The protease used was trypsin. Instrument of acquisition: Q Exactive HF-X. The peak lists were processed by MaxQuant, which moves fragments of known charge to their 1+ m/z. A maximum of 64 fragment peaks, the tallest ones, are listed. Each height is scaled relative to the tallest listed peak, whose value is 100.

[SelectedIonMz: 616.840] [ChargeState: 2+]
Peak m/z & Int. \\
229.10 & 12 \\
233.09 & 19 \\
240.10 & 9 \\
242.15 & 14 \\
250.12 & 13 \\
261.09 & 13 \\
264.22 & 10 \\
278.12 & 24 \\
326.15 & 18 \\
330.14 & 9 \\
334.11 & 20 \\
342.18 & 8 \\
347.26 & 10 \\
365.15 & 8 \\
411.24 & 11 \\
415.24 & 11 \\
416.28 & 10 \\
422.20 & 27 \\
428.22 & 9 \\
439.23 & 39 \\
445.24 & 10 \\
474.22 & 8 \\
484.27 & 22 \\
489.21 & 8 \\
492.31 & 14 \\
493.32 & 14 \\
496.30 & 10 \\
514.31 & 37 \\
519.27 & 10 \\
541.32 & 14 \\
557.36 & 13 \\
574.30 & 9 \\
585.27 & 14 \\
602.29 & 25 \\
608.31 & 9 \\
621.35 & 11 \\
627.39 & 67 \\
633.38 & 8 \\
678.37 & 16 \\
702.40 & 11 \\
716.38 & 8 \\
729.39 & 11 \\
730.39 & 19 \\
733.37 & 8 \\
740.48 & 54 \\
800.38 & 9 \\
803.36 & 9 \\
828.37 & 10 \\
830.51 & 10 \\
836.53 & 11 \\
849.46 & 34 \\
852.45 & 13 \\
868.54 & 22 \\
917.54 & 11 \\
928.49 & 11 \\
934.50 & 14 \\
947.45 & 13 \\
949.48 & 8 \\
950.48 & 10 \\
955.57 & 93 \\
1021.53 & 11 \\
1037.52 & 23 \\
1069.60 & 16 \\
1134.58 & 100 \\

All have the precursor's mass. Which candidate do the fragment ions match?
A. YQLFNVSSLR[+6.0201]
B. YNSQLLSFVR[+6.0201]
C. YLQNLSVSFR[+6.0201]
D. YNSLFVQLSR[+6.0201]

Best fit: B
The matched b and y ions number 1 for A, 8 for B, 4 for C and 5 for D.

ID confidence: very strong, 99%
Interpreted peaks:
250.12 a2
261.09 b2-NH3
278.12 b2
330.14 internal NSQ
365.15 b3
496.30 y4-H2O
514.31 y4
627.39 y5
740.48 y6
868.54 y7
955.57 y8
1069.60 y9